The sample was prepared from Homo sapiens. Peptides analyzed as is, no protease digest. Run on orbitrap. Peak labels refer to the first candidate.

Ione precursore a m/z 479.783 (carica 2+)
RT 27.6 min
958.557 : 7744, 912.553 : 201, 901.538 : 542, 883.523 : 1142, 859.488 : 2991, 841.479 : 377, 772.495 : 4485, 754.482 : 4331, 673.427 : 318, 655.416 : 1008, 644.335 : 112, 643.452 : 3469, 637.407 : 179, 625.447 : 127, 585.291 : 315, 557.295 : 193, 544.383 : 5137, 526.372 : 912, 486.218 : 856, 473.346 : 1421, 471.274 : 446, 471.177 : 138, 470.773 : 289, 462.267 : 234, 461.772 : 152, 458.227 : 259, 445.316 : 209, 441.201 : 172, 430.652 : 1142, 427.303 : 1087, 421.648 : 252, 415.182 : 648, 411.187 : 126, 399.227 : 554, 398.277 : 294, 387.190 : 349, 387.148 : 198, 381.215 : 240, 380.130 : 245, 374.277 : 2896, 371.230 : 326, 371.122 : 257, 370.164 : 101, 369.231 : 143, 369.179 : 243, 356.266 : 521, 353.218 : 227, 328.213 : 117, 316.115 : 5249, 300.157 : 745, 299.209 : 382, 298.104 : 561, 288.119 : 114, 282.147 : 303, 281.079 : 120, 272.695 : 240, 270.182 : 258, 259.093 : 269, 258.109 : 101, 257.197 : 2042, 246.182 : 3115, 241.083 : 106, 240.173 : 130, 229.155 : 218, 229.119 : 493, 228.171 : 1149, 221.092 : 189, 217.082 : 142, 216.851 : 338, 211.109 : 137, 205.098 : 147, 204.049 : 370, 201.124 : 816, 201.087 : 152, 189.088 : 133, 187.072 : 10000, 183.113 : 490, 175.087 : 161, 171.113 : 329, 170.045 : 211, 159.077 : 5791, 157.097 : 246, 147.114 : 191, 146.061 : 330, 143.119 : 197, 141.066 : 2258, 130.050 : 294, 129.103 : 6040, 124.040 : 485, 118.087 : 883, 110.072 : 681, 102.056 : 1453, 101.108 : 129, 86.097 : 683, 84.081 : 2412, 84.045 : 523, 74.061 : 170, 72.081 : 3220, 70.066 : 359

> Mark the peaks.
y1 +V = 118.087 | y2 +K = 246.182 | y3 +K = 374.277 | y4 +V = 473.346 | y5 +A = 544.383 | y5++ = 272.695 | y6 +V = 643.452 | y7 +E = 772.495 | y8 +E = 901.538 | b2 +GE = 187.072 | b3 +E = 316.115 | b4 +V = 415.182 | b5 +A = 486.218 | b6 +V = 585.291 | b8 +KK = 841.479 | y2-H2O = 228.171 | y2-NH3 = 229.155 | y3-H2O = 356.266 | y7-H2O = 754.482 | y8-H2O = 883.523 | b3-H2O = 298.104 | a2 = 159.077 | a3 = 288.119 | a4 = 387.190 | a5 = 458.227 | a6 = 557.295 | prec-H2O++ = 470.773 | prec-NH3++ = 471.274 | prec = 958.557 | VA-CO internal = 143.119 | VA internal = 171.113 | EV-CO internal = 201.124 | EV-H2O internal = 211.109 | EV internal = 229.119 | EE-H2O internal = 241.083 | KK internal = 257.197 | EE internal = 259.093 | VAV internal = 270.182 | EVA-H2O internal = 282.147 | AVK internal = 299.209 | EVA internal = 300.157 | VAVK internal = 398.277 | EVAV internal = 399.227 | AVKK internal = 427.303 | immonium V = 72.081 | immonium E-H2O = 84.045 | immonium K-NH3 = 84.081 | immonium K = 101.108 | immonium E = 102.056

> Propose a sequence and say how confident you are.
GEEVAVKKV [99%]